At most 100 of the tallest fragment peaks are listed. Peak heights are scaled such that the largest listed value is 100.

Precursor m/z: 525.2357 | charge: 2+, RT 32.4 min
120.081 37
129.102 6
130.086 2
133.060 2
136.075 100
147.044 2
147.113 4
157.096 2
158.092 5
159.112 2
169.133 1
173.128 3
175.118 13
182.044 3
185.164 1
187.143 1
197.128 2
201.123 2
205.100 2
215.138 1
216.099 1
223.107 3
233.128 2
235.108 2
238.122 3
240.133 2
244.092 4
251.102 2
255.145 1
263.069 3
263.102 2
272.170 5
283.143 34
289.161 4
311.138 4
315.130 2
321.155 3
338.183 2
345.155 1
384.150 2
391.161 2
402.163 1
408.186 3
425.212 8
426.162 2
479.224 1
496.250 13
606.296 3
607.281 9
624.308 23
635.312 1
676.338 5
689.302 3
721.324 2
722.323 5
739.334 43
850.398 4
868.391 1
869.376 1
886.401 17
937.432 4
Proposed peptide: YFDQASYR (confidence 0.99)
Modifications: none
Chemical formula: C48H64N12O15
Error: -4.3 ppm
Cleavages seen: 7 of 7
Protein match: Transketolase-like protein 1 (Tktl1, Q99MX0)
Taxon: Mus musculus
Residues whose order the peaks leave open: none
Marked peaks: 120.081 [imm. F] | 136.075 [imm. Y] | 158.092 [y1-NH3] | 175.118 [y1] | 216.099 [int. DQ-CO] | 223.107 [int. SY-CO] | 235.108 [int. FD-CO] | 244.092 [int. DQ] | 251.102 [int. SY] | 263.102 [int. FD] | 283.143 [a2] | 311.138 [b2] | 315.130 [int. DQA] | 321.155 [y2-NH3] | 338.183 [y2] | 391.161 [int. FDQ] | 402.163 [int. DQAS] | 408.186 [y3-NH3] | 425.212 [y3] | 426.162 [b3] | 479.224 [y4-NH3] | 496.250 [y4] | 606.296 [y5-H2O] | 607.281 [y5-NH3] | 624.308 [y5] | 721.324 [y6-H2O] | 739.334 [y6] | 868.391 [y7-H2O] | 869.376 [y7-NH3] | 886.401 [y7]

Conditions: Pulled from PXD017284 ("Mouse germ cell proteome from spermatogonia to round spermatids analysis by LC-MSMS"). The material is from Mus musculus. Experimental condition: material: male germ cells; fraction: fraction 2. Proteins were digested with trypsin. Instrument: Q Exactive HF; fragmentation: HCD.